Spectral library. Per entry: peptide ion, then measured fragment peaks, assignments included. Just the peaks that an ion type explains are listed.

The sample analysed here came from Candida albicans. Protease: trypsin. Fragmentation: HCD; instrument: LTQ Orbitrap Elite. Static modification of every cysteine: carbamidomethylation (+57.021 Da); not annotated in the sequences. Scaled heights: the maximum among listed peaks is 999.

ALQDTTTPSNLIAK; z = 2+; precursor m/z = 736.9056
101.072 / 999 = imm. Q
129.103 / 782 = y1-18
130.087 / 293 = y1-17
147.114 / 515 = y1
157.135 / 706 = a2
185.130 / 383 = b2
201.125 / 634 = y2-17
218.151 / 249 = y2
299.137 / 175 = internal PSN
313.190 / 134 = b3
412.222 / 300 = internal PSNL
525.310 / 132 = internal PSNLI
635.838 / 149 = y12-18^2
742.451 / 840 = y7
843.498 / 313 = y8
944.549 / 273 = y9
1045.597 / 279 = y10
1160.628 / 315 = y11
Estimated probability: 99%

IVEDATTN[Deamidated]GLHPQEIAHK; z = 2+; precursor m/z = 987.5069
110.072 / 631 = imm. H
129.103 / 162 = y1-18
147.114 / 107 = y1
185.166 / 584 = a2
209.105 / 142 = internal AH
213.161 / 515 = b2
226.120 / 73 = internal PQ
229.119 / 70 = internal VE
245.078 / 99 = internal ED
266.162 / 207 = y2-18
284.173 / 401 = y2
316.116 / 106 = internal EDA
342.207 / 76 = b3
344.149 / 126 = internal VED
355.164 / 120 = internal PQE
355.211 / 255 = y3
415.185 / 129 = internal VEDA
457.232 / 177 = b4
468.301 / 103 = y4
500.273 / 88 = a5
528.269 / 124 = b5
539.288 / 83 = internal PQEIA
565.314 / 106 = y10^2
597.344 / 66 = y5
611.307 / 77 = b6-18
622.826 / 85 = y11^2
676.349 / 133 = internal PQEIAH
723.876 / 73 = y13^2
724.377 / 86 = y13^2 iso1
759.393 / 112 = y14^2
816.910 / 83 = y15^2
817.404 / 112 = y15^2 iso1
822.451 / 999 = y7
872.429 / 93 = y16-18^2
881.428 / 157 = y16^2
930.959 / 73 = y17^2
959.515 / 204 = y8
978.497 / 119 = precursor-18^2
1072.607 / 66 = y9
1124.572 / 76 = a11
1129.618 / 348 = y10
1152.561 / 214 = b11
1244.646 / 364 = y11
1345.691 / 254 = y12
1446.745 / 177 = y13
1690.854 / 107 = b16
Estimated probability: 99%